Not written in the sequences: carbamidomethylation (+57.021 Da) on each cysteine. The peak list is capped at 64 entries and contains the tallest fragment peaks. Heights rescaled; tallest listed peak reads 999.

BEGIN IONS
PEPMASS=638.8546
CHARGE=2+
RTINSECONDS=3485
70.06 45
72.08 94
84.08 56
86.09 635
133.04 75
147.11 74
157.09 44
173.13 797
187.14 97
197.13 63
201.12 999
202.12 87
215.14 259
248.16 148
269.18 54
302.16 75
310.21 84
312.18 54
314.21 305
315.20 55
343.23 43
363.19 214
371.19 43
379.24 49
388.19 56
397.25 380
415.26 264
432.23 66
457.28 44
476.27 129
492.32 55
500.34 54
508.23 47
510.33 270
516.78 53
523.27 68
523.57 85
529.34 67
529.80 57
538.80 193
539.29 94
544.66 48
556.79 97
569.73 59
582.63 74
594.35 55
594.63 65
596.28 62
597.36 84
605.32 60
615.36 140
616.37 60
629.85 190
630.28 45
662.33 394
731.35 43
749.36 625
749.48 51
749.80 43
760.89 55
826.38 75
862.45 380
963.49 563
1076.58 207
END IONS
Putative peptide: SLLTISGEIDTK [secure]
PTMs: none; Theoretical neutral mass: 1275.6922 Da; Protein: Mitochondrial outer membrane protein porin 2 (L484_009397, W9RIY9); Position in protein: 249-260; Observed mass: 1275.695 Da; Residues the ladder does not order: S1-L2
What each peak is: 84.08 immonium K-NH3, 86.09 immonium L/I, 147.11 y1, 173.13 a2, 197.13 int. LT-H2O, 201.12 b2, 215.14 int. LT, 248.16 y2, 314.21 b3, 363.19 y3, 397.25 b4-H2O, 415.26 b4, 476.27 y4, 510.33 b5-H2O, 529.80 y10-H2O++, 538.80 y10++, 597.36 b6-H2O, 605.32 y5, 615.36 b6, 629.85 p-H2O++, 662.33 y6, 731.35 y7-H2O, 749.36 y7, 862.45 y8, 963.49 y9, 1076.58 y10

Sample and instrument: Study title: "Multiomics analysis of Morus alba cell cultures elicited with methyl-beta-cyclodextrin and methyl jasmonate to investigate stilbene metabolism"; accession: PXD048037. The origin of the sample is Morus alba. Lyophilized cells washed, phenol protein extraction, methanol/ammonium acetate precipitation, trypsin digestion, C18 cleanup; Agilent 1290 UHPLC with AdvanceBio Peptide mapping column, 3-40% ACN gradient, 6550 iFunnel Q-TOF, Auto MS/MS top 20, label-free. Experimental condition: material: suspension culture cells; extract: total protein, phenol extraction, tryptic digest. Protease: trypsin. Fragment spectra were generated by CID and measured on 6550 iFunnel Q-TOF LC/MS.